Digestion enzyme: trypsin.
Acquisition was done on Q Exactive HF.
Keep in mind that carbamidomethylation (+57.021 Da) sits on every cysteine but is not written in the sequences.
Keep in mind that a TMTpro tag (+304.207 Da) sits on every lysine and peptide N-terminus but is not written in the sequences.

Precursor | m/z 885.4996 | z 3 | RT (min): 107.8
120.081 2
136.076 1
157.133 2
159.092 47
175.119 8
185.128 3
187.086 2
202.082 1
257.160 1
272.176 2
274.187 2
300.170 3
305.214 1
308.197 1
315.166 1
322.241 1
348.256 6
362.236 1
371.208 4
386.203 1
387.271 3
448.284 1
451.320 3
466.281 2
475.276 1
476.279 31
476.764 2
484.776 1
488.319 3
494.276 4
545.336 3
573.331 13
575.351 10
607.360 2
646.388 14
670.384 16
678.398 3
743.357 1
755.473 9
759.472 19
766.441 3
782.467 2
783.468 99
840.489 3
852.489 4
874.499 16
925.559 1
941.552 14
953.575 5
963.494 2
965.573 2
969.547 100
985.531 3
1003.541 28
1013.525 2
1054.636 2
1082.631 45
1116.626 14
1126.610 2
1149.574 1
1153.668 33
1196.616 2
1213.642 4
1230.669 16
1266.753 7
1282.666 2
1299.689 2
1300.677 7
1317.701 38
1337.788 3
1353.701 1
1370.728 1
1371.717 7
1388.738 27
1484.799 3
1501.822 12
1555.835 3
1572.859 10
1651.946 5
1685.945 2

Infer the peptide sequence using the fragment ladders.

Neutral mass 2653.477 Da (precursor m/z 885.4996, 3+).

The y series goes from the C-terminus, and its starting value is water plus a proton (19.018):
y1 175.119: +156.101 = R
y2 274.187: +99.068 = V
y3 387.271: +113.084 = L/I
y4 488.319: +101.048 = T
y5 575.351: +87.032 = S
y6 646.388: +71.037 = A
y7 759.472: +113.084 = L/I
y8 874.499: +115.027 = D
y9 1003.541: +129.042 = E
y10 1116.626: +113.085 = L/I
y11 1230.669: +114.043 = N
y12 1317.701: +87.032 = S
y13 1388.738: +71.037 = A
y14 1501.822: +113.084 = L/I
y15 1572.859: +71.037 = A
y16 1685.945: +113.086 = L/I
Whole peptide (MH+) minus the last y ion: 968.54 = an unassigned stretch

With a proton (1.007) as the starting point, the b ladder from the N-terminus reads:
b1 362.236: +361.229 = G with the terminal +304.21
b2 476.279: +114.043 = N
b3 573.331: +97.052 = P
b4 670.384: +97.053 = P
b5 783.468: +113.084 = L/I
b6 969.547: +186.079 = W
b7 1082.631: +113.084 = L/I
b8 1153.668: +71.037 = A
b9 1266.753: +113.085 = L/I
b10 1337.788: +71.035 = A
b? 1651.946: +314.158 = an unassigned stretch

The peptide assignment is GNPPLWLALASNLEDIASTLVR, for which the calculated mass is 2653.476 Da. The ladders do not distinguish L from I.

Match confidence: firm
Ion assignments:
| m/z | ion |
|---|---|
| 157.133 | internal LA-28 |
| 159.092 | immonium W |
| 175.119 | y1 |
| 185.128 | internal LA |
| 202.082 | internal SN |
| 257.160 | y2-17 |
| 272.176 | internal LW-28 |
| 274.187 | y2 |
| 300.170 | internal LW |
| 305.214 | cleaved tag |
| 308.197 | internal PPL |
| 315.166 | internal SNL |
| 362.236 | b1 |
| 371.208 | internal WLA |
| 386.203 | internal LASN |
| 387.271 | y3 |
| 448.284 | a2 |
| 476.279 | b2 |
| 488.319 | y4 |
| 494.276 | internal PPLW |
| 545.336 | a3 |
| 573.331 | b3 |
| 575.351 | y5 |
| 607.360 | internal PPLWL |
| 646.388 | y6 |
| 670.384 | b4 |
| 678.398 | internal PPLWLA |
| 755.473 | a5 |
| 759.472 | y7 |
| 766.441 | b5-17 |
| 783.468 | b5 |
| 874.499 | y8 |
| 941.552 | a6 |
| 969.547 | b6 |
| 985.531 | y9-18 |
| 1003.541 | y9 |
| 1054.636 | a7 |
| 1082.631 | b7 |
| 1116.626 | y10 |
| 1153.668 | b8 |
| 1213.642 | y11-17 |
| 1230.669 | y11 |
| 1266.753 | b9 |
| 1299.689 | y12-18 |
| 1300.677 | y12-17 |
| 1317.701 | y12 |
| 1337.788 | b10 |
| 1370.728 | y13-18 |
| 1371.717 | y13-17 |
| 1388.738 | y13 |
| 1484.799 | y14-17 |
| 1501.822 | y14 |
| 1555.835 | y15-17 |
| 1572.859 | y15 |
| 1651.946 | b13 |
| 1685.945 | y16 |